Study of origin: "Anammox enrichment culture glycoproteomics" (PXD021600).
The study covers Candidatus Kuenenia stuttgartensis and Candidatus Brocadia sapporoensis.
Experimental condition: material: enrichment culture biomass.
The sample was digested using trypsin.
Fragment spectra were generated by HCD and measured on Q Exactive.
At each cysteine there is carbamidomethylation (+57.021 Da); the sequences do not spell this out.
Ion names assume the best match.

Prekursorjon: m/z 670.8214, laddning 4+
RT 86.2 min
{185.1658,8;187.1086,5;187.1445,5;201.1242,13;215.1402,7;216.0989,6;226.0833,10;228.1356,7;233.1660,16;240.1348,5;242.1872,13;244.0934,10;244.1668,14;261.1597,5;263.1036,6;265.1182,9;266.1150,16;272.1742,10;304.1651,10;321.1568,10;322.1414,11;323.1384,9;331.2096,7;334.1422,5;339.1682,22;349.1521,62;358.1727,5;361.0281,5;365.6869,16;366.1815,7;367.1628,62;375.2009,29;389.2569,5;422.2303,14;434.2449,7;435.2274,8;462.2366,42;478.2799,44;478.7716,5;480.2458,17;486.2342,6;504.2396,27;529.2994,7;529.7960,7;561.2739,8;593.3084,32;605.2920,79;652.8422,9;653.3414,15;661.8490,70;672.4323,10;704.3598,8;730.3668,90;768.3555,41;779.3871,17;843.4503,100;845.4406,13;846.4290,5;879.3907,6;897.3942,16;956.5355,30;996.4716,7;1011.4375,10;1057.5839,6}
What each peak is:
- 304.1651: y2
- 375.2009: y3
- 504.2396: y4
- 605.2920: y5
- 768.3555: y6
- 897.3942: y7
- 1011.4375: y8
- 242.1872: b2
- 389.2569: b3
- 704.3598: b6
- 996.4716: b8
- 358.1727: y3-NH3
- 486.2342: y4-H2O
- 879.3907: y7-H2O
- 334.1422: int. FDA
- 462.2366: int. KFDA
Best candidate: IKFDAEYEKDVMSLNEYTEAER 0.99
Modified residues: none; Precursor mass error: +7.1 ppm; Share of listed intensity explained: 26%; Backbone bonds with an ion: 11 of 21; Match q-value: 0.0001; Source protein: DevR family CRISPR-associated autoregulator (KSMBR1_0479, Q1Q4B5); Position in protein: 85-106; Measured neutral mass: 2679.256 Da; Stretches of unproven order: I1-K2, D4-E6, Y7-E8, K9-L14, E21-R22